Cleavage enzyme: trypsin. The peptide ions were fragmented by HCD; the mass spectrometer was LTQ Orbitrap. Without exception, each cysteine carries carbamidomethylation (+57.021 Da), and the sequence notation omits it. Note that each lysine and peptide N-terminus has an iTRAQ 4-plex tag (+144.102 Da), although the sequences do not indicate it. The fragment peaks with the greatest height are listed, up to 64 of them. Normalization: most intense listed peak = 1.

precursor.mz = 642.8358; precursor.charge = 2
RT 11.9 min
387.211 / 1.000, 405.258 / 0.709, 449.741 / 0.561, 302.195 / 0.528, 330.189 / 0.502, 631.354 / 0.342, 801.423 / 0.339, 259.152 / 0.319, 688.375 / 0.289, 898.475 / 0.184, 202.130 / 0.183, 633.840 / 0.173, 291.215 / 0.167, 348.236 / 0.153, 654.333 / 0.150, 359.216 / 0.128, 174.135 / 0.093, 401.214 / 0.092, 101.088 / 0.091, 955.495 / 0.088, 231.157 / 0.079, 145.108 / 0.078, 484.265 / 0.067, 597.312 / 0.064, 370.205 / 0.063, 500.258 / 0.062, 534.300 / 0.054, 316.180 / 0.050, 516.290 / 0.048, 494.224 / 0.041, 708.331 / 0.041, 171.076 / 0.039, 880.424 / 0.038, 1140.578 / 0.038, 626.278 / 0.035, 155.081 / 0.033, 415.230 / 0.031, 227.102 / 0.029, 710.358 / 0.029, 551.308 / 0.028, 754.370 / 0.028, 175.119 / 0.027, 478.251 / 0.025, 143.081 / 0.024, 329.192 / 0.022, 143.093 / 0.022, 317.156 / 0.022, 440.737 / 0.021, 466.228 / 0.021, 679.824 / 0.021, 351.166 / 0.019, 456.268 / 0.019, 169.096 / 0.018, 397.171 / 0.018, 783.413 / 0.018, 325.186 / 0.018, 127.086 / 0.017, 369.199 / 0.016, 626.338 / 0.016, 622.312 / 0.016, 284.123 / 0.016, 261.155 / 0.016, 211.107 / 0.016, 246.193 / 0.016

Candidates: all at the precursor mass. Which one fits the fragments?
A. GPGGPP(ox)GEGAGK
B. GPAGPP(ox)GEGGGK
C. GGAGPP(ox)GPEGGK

(C)

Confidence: 90%
Identified fragments: 127.086 internal GP-CO | 143.081 internal P(ox)G-CO | 145.108 intact tag | 155.081 internal GP | 171.076 internal P(ox)G | 174.135 a1 | 202.130 b1 | 211.107 internal PP(ox) | 227.102 internal PE | 231.157 a2 | 259.152 b2 | 284.123 internal GPE | 291.215 y1 | 302.195 a3 | 330.189 b3 | 348.236 y2 | 359.216 a4 | 369.199 b4-H2O | 387.211 b4 | 397.171 internal P(ox)GPE | 401.214 y7²⁺ | 405.258 y3 | 440.737 y8-H2O²⁺ | 449.741 y8²⁺ | 456.268 a5 | 478.251 y9²⁺ | 484.265 b5 | 494.224 internal PP(ox)GPE | 516.290 y4-H2O | 534.300 y4 | 597.312 b6 | 626.338 a7 | 631.354 y5 | 633.840 prec-H2O²⁺ | 654.333 b7 | 688.375 y6 | 783.413 y7-H2O | 801.423 y7 | 880.424 b9 | 898.475 y8 | 955.495 y9